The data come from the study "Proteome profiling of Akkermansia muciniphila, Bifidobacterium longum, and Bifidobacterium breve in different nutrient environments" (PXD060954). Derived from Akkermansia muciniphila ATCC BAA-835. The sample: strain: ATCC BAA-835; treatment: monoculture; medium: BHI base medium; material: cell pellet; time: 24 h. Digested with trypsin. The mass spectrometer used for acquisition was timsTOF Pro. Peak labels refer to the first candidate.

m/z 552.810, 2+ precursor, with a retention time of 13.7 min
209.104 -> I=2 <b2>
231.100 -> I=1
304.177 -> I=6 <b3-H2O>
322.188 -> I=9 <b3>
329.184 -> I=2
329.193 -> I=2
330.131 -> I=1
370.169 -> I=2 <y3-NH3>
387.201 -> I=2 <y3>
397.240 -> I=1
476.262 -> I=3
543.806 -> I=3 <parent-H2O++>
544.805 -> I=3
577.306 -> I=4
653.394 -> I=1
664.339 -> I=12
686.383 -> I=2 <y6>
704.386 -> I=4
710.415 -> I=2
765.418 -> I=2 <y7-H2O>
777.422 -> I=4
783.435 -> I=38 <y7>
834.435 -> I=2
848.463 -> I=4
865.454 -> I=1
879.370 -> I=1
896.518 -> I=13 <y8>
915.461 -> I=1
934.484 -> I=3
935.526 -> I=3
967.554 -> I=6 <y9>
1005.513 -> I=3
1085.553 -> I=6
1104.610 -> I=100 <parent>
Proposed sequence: HALPSVLPDR
Conf.: 99%
Modifications: none; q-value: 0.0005; Source protein: non-specific serine/threonine protein kinase (Amuc_1421, B2UKX1); Location: 452-461; Taxon: Akkermansia muciniphila; Precursor neutral mass: 1103.605 Da